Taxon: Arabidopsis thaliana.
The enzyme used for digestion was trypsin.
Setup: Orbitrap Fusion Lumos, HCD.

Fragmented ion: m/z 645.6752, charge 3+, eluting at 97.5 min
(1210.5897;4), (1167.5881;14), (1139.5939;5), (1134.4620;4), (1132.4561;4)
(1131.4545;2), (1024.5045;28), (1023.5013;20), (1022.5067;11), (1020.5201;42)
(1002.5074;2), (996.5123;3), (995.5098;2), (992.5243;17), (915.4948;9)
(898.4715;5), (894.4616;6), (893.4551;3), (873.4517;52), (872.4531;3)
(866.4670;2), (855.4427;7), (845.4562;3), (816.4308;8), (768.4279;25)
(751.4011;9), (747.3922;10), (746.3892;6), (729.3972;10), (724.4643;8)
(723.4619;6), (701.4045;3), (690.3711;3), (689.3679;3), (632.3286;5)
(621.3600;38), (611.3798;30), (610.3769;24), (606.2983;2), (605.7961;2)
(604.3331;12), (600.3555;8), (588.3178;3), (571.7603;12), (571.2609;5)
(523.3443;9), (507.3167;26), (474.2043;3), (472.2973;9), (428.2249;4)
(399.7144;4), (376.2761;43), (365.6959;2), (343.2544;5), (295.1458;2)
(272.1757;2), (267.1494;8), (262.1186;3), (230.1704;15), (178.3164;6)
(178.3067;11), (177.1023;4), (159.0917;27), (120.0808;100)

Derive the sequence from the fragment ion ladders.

The neutral mass calculated from the precursor m/z 645.6752 and charge 3+ is 1934.004 Da.

y ions read from the C-terminal end; the starting point is water plus a proton (19.018):
y1 376.2761: +357.2583 = K(+229.16)
y2 507.3167: +131.0406 = M
y3 621.3600: +114.0433 = N
y4 768.4279: +147.0679 = F
y5 915.4948: +147.0669 = F
The last y ion falls 1019.52 short of MH+, which corresponds to a stretch that the mass alone does not identify

We read the b series from the N-terminus, starting from a proton (1.007):
b1 343.2544: +342.2471 = L/I with the terminal +229.16
b2 472.2973: +129.0429 = E
b3 600.3555: +128.0582 = Q
b4 729.3972: +129.0417 = E
b5 816.4308: +87.0336 = S
b6 873.4517: +57.0209 = G
b7 1020.5201: +147.0684 = F
b8 1167.5881: +147.0680 = F

The peptide in the match is (tmt)-LEQESGFFFNMK(tmt), at 1934.001 Da by calculation. Note that the steps do not separate L from I.

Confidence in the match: firm
Identified fragments: 120.0808: imm(F) | 230.1704: whole tag | 262.1186: internal FN | 267.1494: internal FF-CO | 295.1458: internal FF | 343.2544: b(1) | 376.2761: y(1) | 472.2973: b(2) | 507.3167: y(2) | 600.3555: b(3) | 604.3331: y(3)-NH3 | 621.3600: y(3) | 701.4045: a(4) | 729.3972: b(4) | 751.4011: y(4)-NH3 | 768.4279: y(4) | 816.4308: b(5) | 845.4562: a(6) | 855.4427: b(6)-H2O | 873.4517: b(6) | 898.4715: y(5)-NH3 | 915.4948: y(5) | 992.5243: a(7) | 1002.5074: b(7)-H2O | 1020.5201: b(7) | 1139.5939: a(8) | 1167.5881: b(8)
Looks chimeric with: (tmt)-TAGETGFEWISFK(tmt) (3+, m/z 644.35): 523.3443: y(2) | 588.3178: b(4) | 610.3769: y(3) | 689.3679: b(5) | 723.4619: y(4) | 746.3892: b(6) | 893.4551: b(7)